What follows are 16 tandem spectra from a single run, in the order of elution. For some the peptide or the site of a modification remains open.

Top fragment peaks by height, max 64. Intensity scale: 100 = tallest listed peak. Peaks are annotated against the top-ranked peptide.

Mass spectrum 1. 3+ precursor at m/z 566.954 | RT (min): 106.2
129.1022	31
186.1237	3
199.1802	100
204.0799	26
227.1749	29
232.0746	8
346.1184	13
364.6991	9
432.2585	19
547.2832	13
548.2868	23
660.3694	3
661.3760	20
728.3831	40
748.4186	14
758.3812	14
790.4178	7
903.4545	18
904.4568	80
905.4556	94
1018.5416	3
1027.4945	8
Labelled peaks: y6 = 728.3831; y9 = 1027.4945; b2 = 232.0746; b3 = 346.1184; y1-18 = 129.1022; a2 = 204.0799
Putative IDs: {"C(+57.02)ANVLIANNPHAFEK at M+1": "90%"}
Formula: C74H116N22O22S
Monoisotopic mass: 1696.8355 Da
Protein: ATP-dependent DNA helicase Rep (rep, Q88CB7)

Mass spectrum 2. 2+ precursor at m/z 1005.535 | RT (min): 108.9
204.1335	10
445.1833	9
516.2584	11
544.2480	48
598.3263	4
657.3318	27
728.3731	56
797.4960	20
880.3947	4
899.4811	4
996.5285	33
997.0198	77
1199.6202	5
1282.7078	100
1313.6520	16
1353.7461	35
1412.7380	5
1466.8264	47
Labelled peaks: y7 = 797.4960; y12 = 1282.7078; y13 = 1353.7461; y14 = 1466.8264; b4 = 445.1833; b5 = 544.2480; b6 = 657.3318; b7 = 728.3731; a5 = 516.2584; p-18^2 = 996.5285; p-17^2 = 997.0198
Putative IDs: {"GYSHVLAPATTN(+0.98)GKNILPR": "85%", "something else": "15%"}
Formula: C89H144N26O27
Monoisotopic mass: 2009.0694 Da
Protein: Electron transfer flavoprotein subunit alpha (etfA, Q88F97)

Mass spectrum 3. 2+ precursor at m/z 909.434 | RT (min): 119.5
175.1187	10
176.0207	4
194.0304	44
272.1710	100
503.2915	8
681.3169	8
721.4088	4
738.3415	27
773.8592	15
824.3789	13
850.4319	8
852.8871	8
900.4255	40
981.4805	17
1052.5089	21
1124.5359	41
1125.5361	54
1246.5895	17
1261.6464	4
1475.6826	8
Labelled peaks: y1 = 175.1187; y5 = 503.2915; y7 = 721.4088; y8 = 850.4319; y9 = 981.4805; y10 = 1052.5089; y12 = 1246.5895; y13^2 = 681.3169; y15 = 1475.6826; y15^2 = 738.3415; y16^2 = 773.8592; y17^2 = 824.3789; y18^2 = 852.8871; p-18^2 = 900.4255
Putative IDs: {"IGTAGGN(+0.98)GHAMEFAGSAIR": "98%"}
Formula: C76H120N24O26S
Monoisotopic mass: 1816.8526 Da
Protein: 3-isopropylmalate dehydratase large subunit (leuC, Q88LE8)

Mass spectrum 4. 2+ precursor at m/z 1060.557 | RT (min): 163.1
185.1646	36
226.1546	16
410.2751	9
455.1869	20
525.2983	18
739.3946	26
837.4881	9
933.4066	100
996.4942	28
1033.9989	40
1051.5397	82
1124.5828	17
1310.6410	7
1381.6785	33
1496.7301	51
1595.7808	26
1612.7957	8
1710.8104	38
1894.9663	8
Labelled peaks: y7 = 837.4881; y10 = 1124.5828; y12 = 1310.6410; y13 = 1381.6785; y14 = 1496.7301; y15 = 1595.7808; y16 = 1710.8104; y18 = 1894.9663; b2 = 226.1546; b4 = 410.2751; b5 = 525.2983; b7 = 739.3946; b10 = 996.4942; p-18^2 = 1051.5397
Putative IDs: {"KPAIDVDAADTADLSYSLVR": "90%"}
Formula: C92H150N24O33
Monoisotopic mass: 2119.0797 Da
Protein: 2-oxoisovalerate dehydrogenase subunit alpha (bkdAA, Q88EQ2)

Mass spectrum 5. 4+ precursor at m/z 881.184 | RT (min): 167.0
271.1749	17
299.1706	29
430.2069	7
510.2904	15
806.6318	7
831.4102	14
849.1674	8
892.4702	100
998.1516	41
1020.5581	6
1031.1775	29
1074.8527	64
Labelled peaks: y4 = 510.2904; y8 = 892.4702; y9 = 1020.5581; y27^3 = 998.1516; y28^3 = 1031.1775; y29^3 = 1074.8527; b4 = 299.1706; b5 = 430.2069; a4 = 271.1749
Putative IDs: {"GAAVMVC(+57.02)SHLGRPTEGEFSAENSLKPVADYLSK at M+1": "50%", "GAAVMVC(+57.02)SHLGRPTEGEFSAEN(+0.98)SLKPVADYLSK": "5%", "something else": "45%"}
Deamidation and a 13C precursor both add about 1 Da.

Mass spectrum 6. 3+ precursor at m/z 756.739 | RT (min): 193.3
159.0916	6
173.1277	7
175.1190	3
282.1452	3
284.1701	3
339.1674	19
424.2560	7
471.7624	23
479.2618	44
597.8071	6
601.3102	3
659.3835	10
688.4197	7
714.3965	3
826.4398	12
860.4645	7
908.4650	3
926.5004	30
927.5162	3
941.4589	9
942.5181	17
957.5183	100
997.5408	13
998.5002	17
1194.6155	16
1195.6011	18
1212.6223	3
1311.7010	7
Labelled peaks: y1 = 175.1190; y6 = 688.4197; y8 = 860.4645; y9 = 957.5183; y9^2 = 479.2618; b7 = 826.4398; b8 = 941.4589; b9 = 998.5002; b11 = 1212.6223; b12 = 1311.7010; b3-18 = 339.1674; b11-18 = 1194.6155; b11-17 = 1195.6011; b11-18^2 = 597.8071
Putative IDs: {"NELREALN(+0.98)GLTVPGDMGLIVR": "90%"}
Formula: C97H166N28O32S
Monoisotopic mass: 2267.1944 Da
Protein: Ribonuclease E (rne, Q88LM4)

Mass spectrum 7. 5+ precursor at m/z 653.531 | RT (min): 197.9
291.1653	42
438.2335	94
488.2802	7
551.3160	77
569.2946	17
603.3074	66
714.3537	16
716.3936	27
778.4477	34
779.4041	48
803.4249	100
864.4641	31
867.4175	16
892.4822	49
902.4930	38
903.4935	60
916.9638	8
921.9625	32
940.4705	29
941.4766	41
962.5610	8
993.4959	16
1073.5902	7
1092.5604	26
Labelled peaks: y3 = 291.1653; y4 = 438.2335; y5 = 551.3160; y8 = 778.4477; y9 = 892.4822; b16^2 = 916.9638
Putative IDs: {"VGEQIC(+57.02)KDLHDKNPVVFC(+57.02)VMNGGLIFSGK at M+2": "60%", "something else": "40%"}

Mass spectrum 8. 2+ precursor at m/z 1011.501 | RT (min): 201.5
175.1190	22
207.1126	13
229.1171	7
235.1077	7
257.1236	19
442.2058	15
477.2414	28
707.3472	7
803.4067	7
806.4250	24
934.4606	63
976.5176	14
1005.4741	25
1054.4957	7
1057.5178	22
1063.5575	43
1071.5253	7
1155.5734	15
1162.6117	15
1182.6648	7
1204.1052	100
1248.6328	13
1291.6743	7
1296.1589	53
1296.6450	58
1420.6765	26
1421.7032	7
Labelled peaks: y1 = 175.1190; y5 = 477.2414; y7 = 707.3472; y8 = 806.4250; y10 = 976.5176; y11 = 1063.5575; y12 = 1162.6117; y13 = 1291.6743; b13-18 = 1296.6450
Putative IDs: {"DSGVELEEVSAVVMVGGSTR at M+1": "90%"}
Formula: C83H141N23O33S
Monoisotopic mass: 2019.9783 Da
Protein: Chaperone protein HscA homolog (hscA, Q88PK4)

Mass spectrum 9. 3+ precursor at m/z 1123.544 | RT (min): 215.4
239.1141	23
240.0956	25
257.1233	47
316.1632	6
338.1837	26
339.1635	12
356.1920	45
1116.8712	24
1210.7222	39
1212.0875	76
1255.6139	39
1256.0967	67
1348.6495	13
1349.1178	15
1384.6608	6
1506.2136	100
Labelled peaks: y21^2 = 1212.0875; y22^2 = 1255.6139; y23^2 = 1348.6495; y26^2 = 1506.2136; b2 = 257.1233; b3 = 356.1920; b2-18 = 239.1141; b2-17 = 240.0956; b3-18 = 338.1837; b3-17 = 339.1635; p-18^3 = 1116.8712; internal PFA = 316.1632
Putative IDs: {"QQVPFAWSPGWNSPQAWNKFQDEVGGHLR at M+2": "40%", "QQVPFAWSPGWNSPQAWNKFQDEVGGHIR at M+2": "15%", "something else": "45%"}
Leucine and isoleucine cannot be told apart here.

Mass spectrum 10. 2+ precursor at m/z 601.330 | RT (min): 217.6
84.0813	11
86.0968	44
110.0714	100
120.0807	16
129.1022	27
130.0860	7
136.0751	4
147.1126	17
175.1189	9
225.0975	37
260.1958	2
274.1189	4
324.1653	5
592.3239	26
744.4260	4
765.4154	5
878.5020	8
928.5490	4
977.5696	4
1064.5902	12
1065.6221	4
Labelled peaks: y1 = 147.1126; y2 = 260.1958; y7 = 765.4154; y8 = 878.5020; y9 = 977.5696; y10 = 1064.5902; b2 = 225.0975; b3 = 324.1653; y1-18 = 129.1022; y1-17 = 130.0860; p-18^2 = 592.3239; K-17 immonium = 84.0813; L/I immonium = 86.0968; H immonium = 110.0714; F immonium = 120.0807
Putative IDs: {"HSVIAFEASLK": "99%"}
Formula: C55H88N14O16
Monoisotopic mass: 1200.6503 Da
Protein: Adenylosuccinate lyase (purB, Q88FR7)

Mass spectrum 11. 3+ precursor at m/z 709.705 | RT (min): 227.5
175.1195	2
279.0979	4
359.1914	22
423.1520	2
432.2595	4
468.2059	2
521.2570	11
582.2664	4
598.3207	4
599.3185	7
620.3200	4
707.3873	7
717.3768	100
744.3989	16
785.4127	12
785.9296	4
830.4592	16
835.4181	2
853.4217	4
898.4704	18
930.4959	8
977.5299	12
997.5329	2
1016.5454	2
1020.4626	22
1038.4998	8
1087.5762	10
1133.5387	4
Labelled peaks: y1 = 175.1195; y4 = 521.2570; y5 = 620.3200; y6 = 717.3768; y6^2 = 359.1914
Putative IDs: {"GAFHM(+15.99)AIEAGVPIVPVC(+57.02)VSR at M+1": "55%", "something else": "45%"}

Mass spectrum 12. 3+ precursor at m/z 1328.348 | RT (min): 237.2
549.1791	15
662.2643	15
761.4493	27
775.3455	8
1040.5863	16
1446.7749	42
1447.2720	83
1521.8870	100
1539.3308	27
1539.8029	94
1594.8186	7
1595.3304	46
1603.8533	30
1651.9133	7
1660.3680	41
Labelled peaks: y8 = 1040.5863; y13 = 1521.8870; y13^2 = 761.4493; y25^2 = 1447.2720; y28^2 = 1539.8029; y29^2 = 1603.8533; y30^2 = 1660.3680; b4 = 549.1791; b5 = 662.2643; b6 = 775.3455; y29-18^2 = 1594.8186; y29-17^2 = 1595.3304
Putative IDs: {"MC(+57.02)EQLLQGGAPGLHFYTLN(+0.98)QAEPSLAIWNNLKLPR at M+2": "40%", "MC(+57.02)EQLLQGGAPGLHFYTLNQ(+0.98)AEPSLAIWNNLKLPR at M+2": "10%", "MC(+57.02)EQLLQ(+0.98)GGAPGLHFYTLNQAEPSLAIWNNLKLPR at M+2": "5%", "something else": "45%"}

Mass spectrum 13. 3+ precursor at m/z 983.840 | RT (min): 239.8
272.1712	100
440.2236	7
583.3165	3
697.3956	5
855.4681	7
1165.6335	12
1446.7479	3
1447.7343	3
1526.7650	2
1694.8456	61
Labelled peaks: y6 = 697.3956; y8 = 855.4681; y11 = 1165.6335; y11^2 = 583.3165
Putative IDs: {"TNLDLSLPVEMVDNLEPNVGTPSPIQR at M+1": "45%", "TNLDLSLPVDMVDKLEPDVGTPSPIQR": "15%", "something else": "40%"}
Different peptides fit this precursor.

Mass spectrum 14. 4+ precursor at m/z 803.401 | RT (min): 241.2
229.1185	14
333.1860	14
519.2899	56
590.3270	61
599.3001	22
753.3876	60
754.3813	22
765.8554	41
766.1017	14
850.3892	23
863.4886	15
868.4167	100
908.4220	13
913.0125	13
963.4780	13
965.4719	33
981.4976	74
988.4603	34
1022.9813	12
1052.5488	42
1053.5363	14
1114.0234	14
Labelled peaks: y3 = 333.1860; y5 = 519.2899; y6 = 590.3270; y7 = 753.3876; y8 = 868.4167; y9 = 981.4976; y10 = 1052.5488; y14^2 = 754.3813; b2 = 229.1185; b17^2 = 908.4220; b21^2 = 1114.0234; y8-18 = 850.3892; y9-18 = 963.4780
Putative IDs: {"LDLSFAWDNRPAAAGDDLNLALDYASVSAR at M+3": "90%"}
Formula: C141H215N39O47
Monoisotopic mass: 3206.5633 Da
Protein: 7,8-dihydroneopterin aldolase (folB, Q88QU4)

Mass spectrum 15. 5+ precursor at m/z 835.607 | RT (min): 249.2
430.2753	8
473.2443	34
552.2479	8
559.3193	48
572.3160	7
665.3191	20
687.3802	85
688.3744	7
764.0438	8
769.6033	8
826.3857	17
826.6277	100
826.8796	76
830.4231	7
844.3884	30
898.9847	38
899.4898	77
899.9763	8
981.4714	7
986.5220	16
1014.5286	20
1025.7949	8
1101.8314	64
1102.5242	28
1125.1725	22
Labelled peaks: y4 = 430.2753; y5 = 559.3193; y6 = 687.3802; y9 = 986.5220; b5 = 552.2479; b6 = 665.3191; b29^3 = 1125.1725
Putative IDs: {"DHADLLPC(+57.02)KADWEQELHEAERQSDVTLDALQEALAR at M+1": "60%", "something else": "40%"}

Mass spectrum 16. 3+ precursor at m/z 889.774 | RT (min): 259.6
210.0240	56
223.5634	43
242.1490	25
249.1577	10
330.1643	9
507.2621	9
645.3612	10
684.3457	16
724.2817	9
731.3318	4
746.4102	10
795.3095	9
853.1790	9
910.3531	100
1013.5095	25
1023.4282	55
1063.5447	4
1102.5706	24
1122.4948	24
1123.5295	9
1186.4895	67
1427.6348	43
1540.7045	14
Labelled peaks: y6 = 724.2817; y7 = 795.3095; y8 = 910.3531; y9 = 1023.4282; y10 = 1186.4895; y13 = 1427.6348; y14 = 1540.7045; b3 = 330.1643; b10 = 1013.5095; y10-64 = 1122.4948; internal IGA = 242.1490
Putative IDs: {"ESILADALEALIGAIYLDADM(+15.99)DTAR at M+1": "90%"}
Formula: C115H188N28O42S
Monoisotopic mass: 2665.3157 Da
Protein: Ribonuclease 3 (rnc, Q88MY5)

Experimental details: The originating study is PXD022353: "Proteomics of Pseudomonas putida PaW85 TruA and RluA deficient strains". The sample is from Pseudomonas putida KT2440. Conditions of this sample: strain: PaW85 (KT2440 isogenic); material: whole cells; genotype: truA deletion; medium: M9 glucose + casamino acids; time: mid-log phase. The proteins were cleaved with trypsin. Measured on LTQ Orbitrap XL.